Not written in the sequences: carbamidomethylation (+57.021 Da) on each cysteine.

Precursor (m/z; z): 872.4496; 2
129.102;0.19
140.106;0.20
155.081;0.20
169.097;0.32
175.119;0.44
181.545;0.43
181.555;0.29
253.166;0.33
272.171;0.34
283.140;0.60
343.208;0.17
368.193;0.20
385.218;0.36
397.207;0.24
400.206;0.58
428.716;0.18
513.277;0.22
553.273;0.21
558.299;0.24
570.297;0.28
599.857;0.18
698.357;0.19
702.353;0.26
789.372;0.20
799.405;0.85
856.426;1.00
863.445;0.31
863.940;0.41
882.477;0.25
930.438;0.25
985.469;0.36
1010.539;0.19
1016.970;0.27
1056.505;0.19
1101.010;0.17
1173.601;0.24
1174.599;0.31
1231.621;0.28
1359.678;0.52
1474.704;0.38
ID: IRDWYQK[Propionyl]QGPGPSR (probable, 90%)
Formula: C78H118N24O22; Precursor error: -0.3 ppm; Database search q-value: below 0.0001; Protein match: Keratin, type I cytoskeletal 19 (KRT19, P08727); Position in protein: 112-125; Taxon: Homo sapiens; Observed mass: 1742.885 Da
Fragment matches: {"int(QGP)": 283.14, "y11": 1359.68, "y1": 175.12, "prec-NH3^2": 863.94, "y12": 1474.70, "b3": 385.22, "b2-NH3": 253.17, "prec-H2O^2": 863.45, "b8": 1174.60, "b9": 1231.62, "y6": 570.30, "y8": 882.48, "y10": 1173.60, "y5": 513.28, "y6-NH3": 553.27, "b3-NH3": 368.19, "y7": 698.36, "y9": 1010.54}

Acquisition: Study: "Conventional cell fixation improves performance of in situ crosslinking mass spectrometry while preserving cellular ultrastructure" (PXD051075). The study covers Escherichia coli and Homo sapiens. Sample details: strain: A549; material: cells; treatment: 4% formaldehyde fixation; dose: 1 mM labeling reagent; time: 30 min labeling; medium: Ham's F-12K with 10% FBS. The protease here was trypsin. Fragmentation was carried out by HCD, with Orbitrap Eclipse as the instrument.